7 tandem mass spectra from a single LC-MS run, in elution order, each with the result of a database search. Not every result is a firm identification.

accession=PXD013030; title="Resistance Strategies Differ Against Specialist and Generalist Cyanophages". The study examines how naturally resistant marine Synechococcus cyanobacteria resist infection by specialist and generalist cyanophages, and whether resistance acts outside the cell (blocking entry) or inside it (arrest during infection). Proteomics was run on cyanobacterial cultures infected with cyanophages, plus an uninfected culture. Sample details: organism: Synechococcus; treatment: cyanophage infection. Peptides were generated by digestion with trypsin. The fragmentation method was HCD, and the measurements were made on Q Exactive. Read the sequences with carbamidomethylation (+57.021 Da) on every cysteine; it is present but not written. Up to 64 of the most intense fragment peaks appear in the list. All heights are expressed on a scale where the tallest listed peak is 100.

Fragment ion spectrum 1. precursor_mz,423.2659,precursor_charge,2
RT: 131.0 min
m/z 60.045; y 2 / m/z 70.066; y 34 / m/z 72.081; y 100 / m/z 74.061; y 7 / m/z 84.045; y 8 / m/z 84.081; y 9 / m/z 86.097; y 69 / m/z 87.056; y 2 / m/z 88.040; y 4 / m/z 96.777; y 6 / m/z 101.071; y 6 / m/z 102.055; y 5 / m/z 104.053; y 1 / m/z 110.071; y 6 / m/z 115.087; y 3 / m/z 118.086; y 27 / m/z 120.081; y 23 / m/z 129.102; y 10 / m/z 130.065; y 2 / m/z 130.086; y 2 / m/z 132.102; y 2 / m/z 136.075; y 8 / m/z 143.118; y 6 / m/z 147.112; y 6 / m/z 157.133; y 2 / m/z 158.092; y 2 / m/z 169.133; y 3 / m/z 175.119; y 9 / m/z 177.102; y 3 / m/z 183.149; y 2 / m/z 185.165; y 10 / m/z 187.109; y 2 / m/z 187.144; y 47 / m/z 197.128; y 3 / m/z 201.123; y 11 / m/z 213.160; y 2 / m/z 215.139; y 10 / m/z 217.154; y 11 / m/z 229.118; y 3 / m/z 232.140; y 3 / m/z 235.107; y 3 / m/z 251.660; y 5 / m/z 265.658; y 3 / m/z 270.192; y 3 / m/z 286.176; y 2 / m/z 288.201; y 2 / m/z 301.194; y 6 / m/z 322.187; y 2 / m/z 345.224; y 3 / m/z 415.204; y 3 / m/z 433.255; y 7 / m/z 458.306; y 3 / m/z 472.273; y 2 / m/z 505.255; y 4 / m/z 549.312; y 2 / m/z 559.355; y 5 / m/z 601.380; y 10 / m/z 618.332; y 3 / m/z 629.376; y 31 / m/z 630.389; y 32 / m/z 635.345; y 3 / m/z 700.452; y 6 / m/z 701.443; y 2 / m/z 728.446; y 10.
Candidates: no reliable match
Neutral mass: 844.517 Da

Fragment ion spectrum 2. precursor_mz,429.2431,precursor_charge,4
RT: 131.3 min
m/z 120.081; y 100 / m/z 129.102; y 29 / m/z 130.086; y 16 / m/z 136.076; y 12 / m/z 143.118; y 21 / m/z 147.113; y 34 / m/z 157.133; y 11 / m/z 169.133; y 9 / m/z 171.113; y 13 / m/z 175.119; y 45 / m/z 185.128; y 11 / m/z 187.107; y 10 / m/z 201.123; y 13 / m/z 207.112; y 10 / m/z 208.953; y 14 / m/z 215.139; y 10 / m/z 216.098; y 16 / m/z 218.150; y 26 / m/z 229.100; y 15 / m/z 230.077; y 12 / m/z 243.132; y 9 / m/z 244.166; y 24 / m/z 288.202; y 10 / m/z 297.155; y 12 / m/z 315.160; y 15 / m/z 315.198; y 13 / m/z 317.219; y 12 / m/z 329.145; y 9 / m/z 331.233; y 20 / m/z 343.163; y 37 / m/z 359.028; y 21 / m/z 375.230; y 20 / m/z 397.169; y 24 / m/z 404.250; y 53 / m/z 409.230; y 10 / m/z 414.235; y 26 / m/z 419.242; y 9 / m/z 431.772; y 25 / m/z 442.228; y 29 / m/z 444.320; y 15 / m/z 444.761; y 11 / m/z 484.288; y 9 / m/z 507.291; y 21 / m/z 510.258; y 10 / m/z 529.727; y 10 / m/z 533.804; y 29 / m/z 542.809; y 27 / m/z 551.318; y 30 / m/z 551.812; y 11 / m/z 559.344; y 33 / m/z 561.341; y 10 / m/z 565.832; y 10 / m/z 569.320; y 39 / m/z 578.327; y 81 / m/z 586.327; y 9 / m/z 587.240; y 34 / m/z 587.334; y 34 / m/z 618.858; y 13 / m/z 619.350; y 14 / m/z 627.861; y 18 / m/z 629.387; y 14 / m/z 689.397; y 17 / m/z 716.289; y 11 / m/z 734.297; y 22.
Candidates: not identified
Neutral mass: 1712.943 Da

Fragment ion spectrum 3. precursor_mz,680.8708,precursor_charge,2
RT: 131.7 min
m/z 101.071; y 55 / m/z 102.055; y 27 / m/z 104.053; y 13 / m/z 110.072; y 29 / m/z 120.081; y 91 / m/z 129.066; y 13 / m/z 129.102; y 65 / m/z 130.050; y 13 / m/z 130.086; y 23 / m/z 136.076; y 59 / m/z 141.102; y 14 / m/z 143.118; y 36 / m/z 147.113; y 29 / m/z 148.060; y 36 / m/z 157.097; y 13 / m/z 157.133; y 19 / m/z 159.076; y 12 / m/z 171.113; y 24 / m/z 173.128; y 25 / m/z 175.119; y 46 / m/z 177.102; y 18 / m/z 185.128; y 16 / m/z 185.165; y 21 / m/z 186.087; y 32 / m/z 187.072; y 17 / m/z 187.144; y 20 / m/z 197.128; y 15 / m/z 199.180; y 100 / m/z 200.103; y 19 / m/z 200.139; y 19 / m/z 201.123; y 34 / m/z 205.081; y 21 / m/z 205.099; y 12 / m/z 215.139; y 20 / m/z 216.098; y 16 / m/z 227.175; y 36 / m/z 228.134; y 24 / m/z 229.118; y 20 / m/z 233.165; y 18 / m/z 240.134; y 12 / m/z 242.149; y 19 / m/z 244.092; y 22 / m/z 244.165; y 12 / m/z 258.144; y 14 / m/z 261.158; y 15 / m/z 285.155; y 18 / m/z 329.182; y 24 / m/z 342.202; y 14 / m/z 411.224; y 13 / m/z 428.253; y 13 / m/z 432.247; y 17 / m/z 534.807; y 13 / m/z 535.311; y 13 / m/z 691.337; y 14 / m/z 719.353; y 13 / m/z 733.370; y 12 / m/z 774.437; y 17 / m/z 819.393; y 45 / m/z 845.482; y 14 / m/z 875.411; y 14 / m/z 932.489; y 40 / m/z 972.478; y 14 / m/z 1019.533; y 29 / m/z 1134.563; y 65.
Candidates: {"LLDSSATQLGLDK": "very likely, 95%"}
Molecular formula: C58H101N15O22
Calculated mass: 1359.7246 Da
Error: +1.8 ppm
Explained intensity: 29%
Neutral mass: 1359.727 Da
What each peak is:
m/z 101.071; y 55; ann imm. Q / m/z 102.055; y 27; ann unknown / m/z 104.053; y 13; ann unknown / m/z 110.072; y 29; ann unknown / m/z 120.081; y 91; ann unknown / m/z 129.066; y 13; ann unknown / m/z 129.102; y 65; ann y1-H2O / m/z 130.050; y 13; ann unknown / m/z 130.086; y 23; ann y1-NH3 / m/z 136.076; y 59; ann unknown / m/z 141.102; y 14; ann unknown / m/z 143.118; y 36; ann unknown / m/z 147.113; y 29; ann y1 / m/z 148.060; y 36; ann unknown / m/z 157.097; y 13; ann unknown / m/z 157.133; y 19; ann unknown / m/z 159.076; y 12; ann unknown / m/z 171.113; y 24; ann unknown / m/z 173.128; y 25; ann unknown / m/z 175.119; y 46; ann unknown / m/z 177.102; y 18; ann unknown / m/z 185.128; y 16; ann unknown / m/z 185.165; y 21; ann unknown / m/z 186.087; y 32; ann unknown / m/z 187.072; y 17; ann unknown / m/z 187.144; y 20; ann unknown / m/z 197.128; y 15; ann unknown / m/z 199.180; y 100; ann a2 / m/z 200.103; y 19; ann unknown / m/z 200.139; y 19; ann unknown / m/z 201.123; y 34; ann unknown / m/z 205.081; y 21; ann unknown / m/z 205.099; y 12; ann unknown / m/z 215.139; y 20; ann unknown / m/z 216.098; y 16; ann unknown / m/z 227.175; y 36; ann b2 / m/z 228.134; y 24; ann unknown / m/z 229.118; y 20; ann unknown / m/z 233.165; y 18; ann unknown / m/z 240.134; y 12; ann unknown / m/z 242.149; y 19; ann unknown / m/z 244.092; y 22; ann unknown / m/z 244.165; y 12; ann unknown / m/z 258.144; y 14; ann unknown / m/z 261.158; y 15; ann unknown / m/z 285.155; y 18; ann unknown / m/z 329.182; y 24; ann unknown / m/z 342.202; y 14; ann b3 / m/z 411.224; y 13; ann b4-H2O / m/z 428.253; y 13; ann unknown / m/z 432.247; y 17; ann y4 / m/z 534.807; y 13; ann unknown / m/z 535.311; y 13; ann unknown / m/z 691.337; y 14; ann unknown / m/z 719.353; y 13; ann unknown / m/z 733.370; y 12; ann unknown / m/z 774.437; y 17; ann y7 / m/z 819.393; y 45; ann unknown / m/z 845.482; y 14; ann unknown / m/z 875.411; y 14; ann unknown / m/z 932.489; y 40; ann unknown / m/z 972.478; y 14; ann unknown / m/z 1019.533; y 29; ann y10 / m/z 1134.563; y 65; ann y11.

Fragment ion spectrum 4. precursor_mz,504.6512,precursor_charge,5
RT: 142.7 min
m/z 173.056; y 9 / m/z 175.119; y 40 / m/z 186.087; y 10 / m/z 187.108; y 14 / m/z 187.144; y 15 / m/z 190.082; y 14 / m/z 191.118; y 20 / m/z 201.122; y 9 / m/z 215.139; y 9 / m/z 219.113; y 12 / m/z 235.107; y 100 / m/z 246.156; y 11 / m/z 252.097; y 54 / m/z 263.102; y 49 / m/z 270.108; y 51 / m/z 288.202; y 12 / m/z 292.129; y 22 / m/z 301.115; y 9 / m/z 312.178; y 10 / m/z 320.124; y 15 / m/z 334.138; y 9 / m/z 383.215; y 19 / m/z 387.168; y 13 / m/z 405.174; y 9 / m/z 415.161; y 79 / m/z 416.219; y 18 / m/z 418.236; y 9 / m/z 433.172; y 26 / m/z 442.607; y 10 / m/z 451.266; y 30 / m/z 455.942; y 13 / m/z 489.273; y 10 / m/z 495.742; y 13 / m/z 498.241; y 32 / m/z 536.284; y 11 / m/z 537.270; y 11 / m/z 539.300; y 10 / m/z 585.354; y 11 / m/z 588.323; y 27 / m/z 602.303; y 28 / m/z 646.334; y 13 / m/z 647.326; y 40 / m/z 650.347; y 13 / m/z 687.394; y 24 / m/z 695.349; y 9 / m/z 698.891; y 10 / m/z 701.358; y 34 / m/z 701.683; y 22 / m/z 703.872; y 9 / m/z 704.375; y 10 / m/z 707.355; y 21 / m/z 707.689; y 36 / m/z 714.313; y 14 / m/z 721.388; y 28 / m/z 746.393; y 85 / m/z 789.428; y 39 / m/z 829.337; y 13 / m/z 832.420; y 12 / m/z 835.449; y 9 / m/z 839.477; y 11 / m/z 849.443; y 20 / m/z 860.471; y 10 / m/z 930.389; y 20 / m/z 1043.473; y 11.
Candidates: {"VDGQPLRIPFDHTLTDSEDAHR": "very likely, 90%"}
Molecular formula: C108H167N33O37
Calculated mass: 2518.2201 Da
Error: -0.2 ppm
Explained intensity: 17%
Neutral mass: 2518.220 Da
What each peak is:
m/z 173.056; y 9; ann unknown / m/z 175.119; y 40; ann y1 / m/z 186.087; y 10; ann unknown / m/z 187.108; y 14; ann a2 / m/z 187.144; y 15; ann unknown / m/z 190.082; y 14; ann unknown / m/z 191.118; y 20; ann unknown / m/z 201.122; y 9; ann unknown / m/z 215.139; y 9; ann unknown / m/z 219.113; y 12; ann unknown / m/z 235.107; y 100; ann unknown / m/z 246.156; y 11; ann unknown / m/z 252.097; y 54; ann unknown / m/z 263.102; y 49; ann unknown / m/z 270.108; y 51; ann unknown / m/z 288.202; y 12; ann unknown / m/z 292.129; y 22; ann unknown / m/z 301.115; y 9; ann unknown / m/z 312.178; y 10; ann y2 / m/z 320.124; y 15; ann unknown / m/z 334.138; y 9; ann unknown / m/z 383.215; y 19; ann y3 / m/z 387.168; y 13; ann unknown / m/z 405.174; y 9; ann unknown / m/z 415.161; y 79; ann unknown / m/z 416.219; y 18; ann unknown / m/z 418.236; y 9; ann unknown / m/z 433.172; y 26; ann unknown / m/z 442.607; y 10; ann unknown / m/z 451.266; y 30; ann unknown / m/z 455.942; y 13; ann unknown / m/z 489.273; y 10; ann unknown / m/z 495.742; y 13; ann unknown / m/z 498.241; y 32; ann y4 / m/z 536.284; y 11; ann unknown / m/z 537.270; y 11; ann unknown / m/z 539.300; y 10; ann unknown / m/z 585.354; y 11; ann unknown / m/z 588.323; y 27; ann unknown / m/z 602.303; y 28; ann unknown / m/z 646.334; y 13; ann unknown / m/z 647.326; y 40; ann unknown / m/z 650.347; y 13; ann unknown / m/z 687.394; y 24; ann unknown / m/z 695.349; y 9; ann unknown / m/z 698.891; y 10; ann unknown / m/z 701.358; y 34; ann unknown / m/z 701.683; y 22; ann unknown / m/z 703.872; y 9; ann unknown / m/z 704.375; y 10; ann unknown / m/z 707.355; y 21; ann y18^3 / m/z 707.689; y 36; ann y18^3 isotope / m/z 714.313; y 14; ann y6 / m/z 721.388; y 28; ann unknown / m/z 746.393; y 85; ann unknown / m/z 789.428; y 39; ann unknown / m/z 829.337; y 13; ann y7 / m/z 832.420; y 12; ann unknown / m/z 835.449; y 9; ann unknown / m/z 839.477; y 11; ann unknown / m/z 849.443; y 20; ann unknown / m/z 860.471; y 10; ann unknown / m/z 930.389; y 20; ann y8 / m/z 1043.473; y 11; ann y9.

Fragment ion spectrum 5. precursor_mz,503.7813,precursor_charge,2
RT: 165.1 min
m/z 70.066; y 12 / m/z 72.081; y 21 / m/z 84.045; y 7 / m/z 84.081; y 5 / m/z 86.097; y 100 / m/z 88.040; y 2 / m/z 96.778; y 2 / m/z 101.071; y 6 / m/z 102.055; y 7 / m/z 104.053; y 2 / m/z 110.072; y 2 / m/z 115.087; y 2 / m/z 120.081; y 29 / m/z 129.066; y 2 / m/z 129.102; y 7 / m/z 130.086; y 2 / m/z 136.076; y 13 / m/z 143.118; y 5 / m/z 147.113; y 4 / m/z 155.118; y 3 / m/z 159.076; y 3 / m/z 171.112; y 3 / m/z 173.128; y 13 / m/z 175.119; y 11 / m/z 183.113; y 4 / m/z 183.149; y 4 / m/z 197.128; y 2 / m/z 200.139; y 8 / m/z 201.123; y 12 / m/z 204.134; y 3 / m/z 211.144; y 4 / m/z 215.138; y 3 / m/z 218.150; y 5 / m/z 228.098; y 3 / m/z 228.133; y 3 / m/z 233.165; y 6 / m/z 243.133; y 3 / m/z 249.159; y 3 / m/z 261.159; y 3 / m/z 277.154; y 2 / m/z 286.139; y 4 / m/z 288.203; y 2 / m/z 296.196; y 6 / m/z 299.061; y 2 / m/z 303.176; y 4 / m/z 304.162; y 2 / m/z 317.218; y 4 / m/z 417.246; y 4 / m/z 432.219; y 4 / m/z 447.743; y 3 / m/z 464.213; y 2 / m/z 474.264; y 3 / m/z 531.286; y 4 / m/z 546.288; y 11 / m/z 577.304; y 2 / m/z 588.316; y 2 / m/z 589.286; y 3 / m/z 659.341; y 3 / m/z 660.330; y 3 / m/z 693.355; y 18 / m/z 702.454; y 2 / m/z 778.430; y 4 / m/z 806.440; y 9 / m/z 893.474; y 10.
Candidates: {"LSLFEIER": "near certain, 99%"}
Molecular formula: C46H75N11O14
Calculated mass: 1005.5495 Da
Error: -1.4 ppm
Explained intensity: 59%
Neutral mass: 1005.548 Da
What each peak is:
m/z 70.066; y 12; ann unknown / m/z 72.081; y 21; ann unknown / m/z 84.045; y 7; ann imm. E-H2O / m/z 84.081; y 5; ann unknown / m/z 86.097; y 100; ann imm. L/I / m/z 88.040; y 2; ann unknown / m/z 96.778; y 2; ann unknown / m/z 101.071; y 6; ann unknown / m/z 102.055; y 7; ann imm. E / m/z 104.053; y 2; ann unknown / m/z 110.072; y 2; ann unknown / m/z 115.087; y 2; ann unknown / m/z 120.081; y 29; ann imm. F / m/z 129.066; y 2; ann unknown / m/z 129.102; y 7; ann unknown / m/z 130.086; y 2; ann unknown / m/z 136.076; y 13; ann unknown / m/z 143.118; y 5; ann unknown / m/z 147.113; y 4; ann unknown / m/z 155.118; y 3; ann unknown / m/z 159.076; y 3; ann unknown / m/z 171.112; y 3; ann unknown / m/z 173.128; y 13; ann a2 / m/z 175.119; y 11; ann y1 / m/z 183.113; y 4; ann b2-H2O / m/z 183.149; y 4; ann unknown / m/z 197.128; y 2; ann unknown / m/z 200.139; y 8; ann unknown / m/z 201.123; y 12; ann b2 / m/z 204.134; y 3; ann unknown / m/z 211.144; y 4; ann unknown / m/z 215.138; y 3; ann internal EI-CO / m/z 218.150; y 5; ann unknown / m/z 228.098; y 3; ann unknown / m/z 228.133; y 3; ann unknown / m/z 233.165; y 6; ann internal LF-CO / m/z 243.133; y 3; ann internal EI / m/z 249.159; y 3; ann unknown / m/z 261.159; y 3; ann internal LF / m/z 277.154; y 2; ann unknown / m/z 286.139; y 4; ann unknown / m/z 288.203; y 2; ann unknown / m/z 296.196; y 6; ann b3-H2O / m/z 299.061; y 2; ann unknown / m/z 303.176; y 4; ann unknown / m/z 304.162; y 2; ann y2 / m/z 317.218; y 4; ann unknown / m/z 417.246; y 4; ann y3 / m/z 432.219; y 4; ann unknown / m/z 447.743; y 3; ann unknown / m/z 464.213; y 2; ann unknown / m/z 474.264; y 3; ann unknown / m/z 531.286; y 4; ann unknown / m/z 546.288; y 11; ann y4 / m/z 577.304; y 2; ann unknown / m/z 588.316; y 2; ann unknown / m/z 589.286; y 3; ann unknown / m/z 659.341; y 3; ann unknown / m/z 660.330; y 3; ann unknown / m/z 693.355; y 18; ann y5 / m/z 702.454; y 2; ann unknown / m/z 778.430; y 4; ann unknown / m/z 806.440; y 9; ann y6 / m/z 893.474; y 10; ann y7.

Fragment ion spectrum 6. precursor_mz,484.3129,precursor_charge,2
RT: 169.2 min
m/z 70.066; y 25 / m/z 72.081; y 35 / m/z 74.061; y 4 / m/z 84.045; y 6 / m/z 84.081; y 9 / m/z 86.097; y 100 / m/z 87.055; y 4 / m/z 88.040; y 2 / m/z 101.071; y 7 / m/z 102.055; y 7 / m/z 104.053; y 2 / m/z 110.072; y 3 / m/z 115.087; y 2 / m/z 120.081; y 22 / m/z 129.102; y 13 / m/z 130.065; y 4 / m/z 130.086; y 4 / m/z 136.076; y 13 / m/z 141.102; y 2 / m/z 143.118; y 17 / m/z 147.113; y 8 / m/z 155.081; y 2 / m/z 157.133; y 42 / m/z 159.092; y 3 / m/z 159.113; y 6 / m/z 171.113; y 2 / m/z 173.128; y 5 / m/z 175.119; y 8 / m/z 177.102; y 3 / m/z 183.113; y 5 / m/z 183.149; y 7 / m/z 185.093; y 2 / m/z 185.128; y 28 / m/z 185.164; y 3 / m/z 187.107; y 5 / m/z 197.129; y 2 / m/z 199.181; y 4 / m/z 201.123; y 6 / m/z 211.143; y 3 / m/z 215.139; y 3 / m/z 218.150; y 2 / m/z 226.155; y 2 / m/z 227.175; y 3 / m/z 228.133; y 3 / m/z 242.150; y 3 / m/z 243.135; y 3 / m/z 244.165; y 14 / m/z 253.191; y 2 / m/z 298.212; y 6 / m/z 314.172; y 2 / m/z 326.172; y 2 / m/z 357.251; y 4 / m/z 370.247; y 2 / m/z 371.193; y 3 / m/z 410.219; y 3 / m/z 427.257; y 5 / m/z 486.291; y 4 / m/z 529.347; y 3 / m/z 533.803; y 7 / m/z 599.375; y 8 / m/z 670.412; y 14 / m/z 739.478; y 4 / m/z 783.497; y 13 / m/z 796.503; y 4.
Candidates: {"IAIIEALPK": "likely, 70%"}
Neutral mass: 966.611 Da
What each peak is:
m/z 70.066; y 25; ann imm. P / m/z 72.081; y 35; ann unknown / m/z 74.061; y 4; ann unknown / m/z 84.045; y 6; ann imm. E-H2O / m/z 84.081; y 9; ann imm. K-NH3 / m/z 86.097; y 100; ann imm. L/I / m/z 87.055; y 4; ann unknown / m/z 88.040; y 2; ann unknown / m/z 101.071; y 7; ann unknown / m/z 102.055; y 7; ann imm. E / m/z 104.053; y 2; ann unknown / m/z 110.072; y 3; ann unknown / m/z 115.087; y 2; ann unknown / m/z 120.081; y 22; ann unknown / m/z 129.102; y 13; ann y1-H2O / m/z 130.065; y 4; ann unknown / m/z 130.086; y 4; ann y1-NH3 / m/z 136.076; y 13; ann unknown / m/z 141.102; y 2; ann unknown / m/z 143.118; y 17; ann unknown / m/z 147.113; y 8; ann y1 / m/z 155.081; y 2; ann unknown / m/z 157.133; y 42; ann a2 / m/z 159.092; y 3; ann unknown / m/z 159.113; y 6; ann unknown / m/z 171.113; y 2; ann unknown / m/z 173.128; y 5; ann unknown / m/z 175.119; y 8; ann unknown / m/z 177.102; y 3; ann unknown / m/z 183.113; y 5; ann unknown / m/z 183.149; y 7; ann internal LP-CO / m/z 185.093; y 2; ann unknown / m/z 185.128; y 28; ann b2 / m/z 185.164; y 3; ann unknown / m/z 187.107; y 5; ann unknown / m/z 197.129; y 2; ann unknown / m/z 199.181; y 4; ann internal II-CO / m/z 201.123; y 6; ann unknown / m/z 211.143; y 3; ann internal LP / m/z 215.139; y 3; ann internal IE-CO / m/z 218.150; y 2; ann unknown / m/z 226.155; y 2; ann y2-H2O / m/z 227.175; y 3; ann internal II / m/z 228.133; y 3; ann unknown / m/z 242.150; y 3; ann unknown / m/z 243.135; y 3; ann internal IE / m/z 244.165; y 14; ann y2 / m/z 253.191; y 2; ann unknown / m/z 298.212; y 6; ann b3 / m/z 314.172; y 2; ann internal IEA / m/z 326.172; y 2; ann unknown / m/z 357.251; y 4; ann y3 / m/z 370.247; y 2; ann unknown / m/z 371.193; y 3; ann unknown / m/z 410.219; y 3; ann unknown / m/z 427.257; y 5; ann internal AIIE / m/z 486.291; y 4; ann unknown / m/z 529.347; y 3; ann unknown / m/z 533.803; y 7; ann unknown / m/z 599.375; y 8; ann unknown / m/z 670.412; y 14; ann y6 / m/z 739.478; y 4; ann unknown / m/z 783.497; y 13; ann y7 / m/z 796.503; y 4; ann unknown.

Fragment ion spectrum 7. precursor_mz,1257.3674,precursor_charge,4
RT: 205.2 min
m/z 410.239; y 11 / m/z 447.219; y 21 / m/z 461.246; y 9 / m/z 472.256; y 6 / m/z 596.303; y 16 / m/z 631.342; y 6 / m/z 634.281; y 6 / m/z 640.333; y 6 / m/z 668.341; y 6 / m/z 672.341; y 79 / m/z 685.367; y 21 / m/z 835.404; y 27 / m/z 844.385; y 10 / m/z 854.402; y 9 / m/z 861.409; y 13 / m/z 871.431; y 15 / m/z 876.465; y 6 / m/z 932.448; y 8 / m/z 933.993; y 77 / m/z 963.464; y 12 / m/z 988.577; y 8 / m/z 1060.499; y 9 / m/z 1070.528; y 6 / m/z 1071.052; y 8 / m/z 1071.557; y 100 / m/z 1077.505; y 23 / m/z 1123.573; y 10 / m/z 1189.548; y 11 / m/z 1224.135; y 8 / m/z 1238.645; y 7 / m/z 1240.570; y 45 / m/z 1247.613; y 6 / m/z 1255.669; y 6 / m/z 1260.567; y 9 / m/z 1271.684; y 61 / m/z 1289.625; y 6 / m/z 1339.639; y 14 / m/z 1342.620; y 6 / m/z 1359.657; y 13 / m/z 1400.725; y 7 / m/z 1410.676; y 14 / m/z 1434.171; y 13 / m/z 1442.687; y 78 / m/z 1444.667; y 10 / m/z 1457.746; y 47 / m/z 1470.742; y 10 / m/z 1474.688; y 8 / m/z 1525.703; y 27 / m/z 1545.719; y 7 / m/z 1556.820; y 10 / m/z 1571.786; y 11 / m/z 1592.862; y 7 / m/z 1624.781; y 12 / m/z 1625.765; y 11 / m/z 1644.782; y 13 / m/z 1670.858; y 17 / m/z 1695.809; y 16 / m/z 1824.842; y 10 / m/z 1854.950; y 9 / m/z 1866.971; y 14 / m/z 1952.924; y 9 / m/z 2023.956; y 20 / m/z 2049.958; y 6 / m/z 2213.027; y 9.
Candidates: not identified
Neutral mass: 5025.440 Da